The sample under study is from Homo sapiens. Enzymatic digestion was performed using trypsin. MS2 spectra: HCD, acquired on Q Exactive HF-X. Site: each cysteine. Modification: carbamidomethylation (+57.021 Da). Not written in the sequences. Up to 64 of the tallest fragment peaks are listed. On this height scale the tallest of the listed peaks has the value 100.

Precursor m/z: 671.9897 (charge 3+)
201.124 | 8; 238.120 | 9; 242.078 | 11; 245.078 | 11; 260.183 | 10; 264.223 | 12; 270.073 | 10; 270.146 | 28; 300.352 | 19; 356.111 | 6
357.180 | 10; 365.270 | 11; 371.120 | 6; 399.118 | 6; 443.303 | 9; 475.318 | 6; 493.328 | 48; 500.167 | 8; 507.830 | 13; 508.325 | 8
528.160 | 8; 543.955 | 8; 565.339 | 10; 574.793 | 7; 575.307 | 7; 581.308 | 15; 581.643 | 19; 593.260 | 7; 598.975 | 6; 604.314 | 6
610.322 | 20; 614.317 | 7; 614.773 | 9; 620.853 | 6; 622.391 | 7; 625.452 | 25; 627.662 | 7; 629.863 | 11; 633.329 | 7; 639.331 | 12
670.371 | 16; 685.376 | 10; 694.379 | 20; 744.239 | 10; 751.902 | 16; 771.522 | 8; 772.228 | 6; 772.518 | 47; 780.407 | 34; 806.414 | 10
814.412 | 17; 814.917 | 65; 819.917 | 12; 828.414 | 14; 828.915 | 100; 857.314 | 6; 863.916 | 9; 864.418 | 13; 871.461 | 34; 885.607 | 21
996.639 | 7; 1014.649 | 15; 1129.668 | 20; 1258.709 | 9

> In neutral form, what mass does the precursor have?
2012.947 Da, which is the difference m/z − 1.00728 multiplied by 3.

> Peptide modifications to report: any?
Yep: phosphorylation on S4, a SILAC label on K13 and a SILAC label on K18.

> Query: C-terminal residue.
The residue is lysine (K).

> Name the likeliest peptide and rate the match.
1. SSLS(+79.97)GDEEDELFK(+4.03)GATLK(+4.03) (very high, 98%)

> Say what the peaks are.
264.223 -> y2 | 365.270 -> y3 | 493.328 -> y5 | 625.452 -> y6 | 772.518 -> y7 | 885.607 -> y8 | 443.303 -> y8²⁺ | 1014.649 -> y9 | 507.830 -> y9²⁺ | 1129.668 -> y10 | 565.339 -> y10²⁺ | 1258.709 -> y11 | 629.863 -> y11²⁺ | 694.379 -> y12²⁺ | 751.902 -> y13²⁺ | 780.407 -> y14²⁺ | 863.916 -> y15²⁺ | 475.318 -> y5-H2O | 996.639 -> y9-H2O | 620.853 -> y11-H2O²⁺ | 685.376 -> y12-H2O²⁺ | 814.917 -> y15-H3PO4²⁺ | 871.461 -> y16-H3PO4²⁺ | 270.146 -> b3-H2O | 357.180 -> b4-H3PO4 | 639.331 -> precursor-H3PO4³⁺ | 201.124 -> int. SL | 245.078 -> int. DE | 864.418 -> y15²⁺ 13C

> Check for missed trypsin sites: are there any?
Missed cleavages: none.

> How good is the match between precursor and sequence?
Using the theoretical m/z of 671.9883, one obtains an error of +2.1 ppm.

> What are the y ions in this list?
y2, y3, y5, y6, y7, y8, y9, y10, y11, y12, y13, y14 and y15.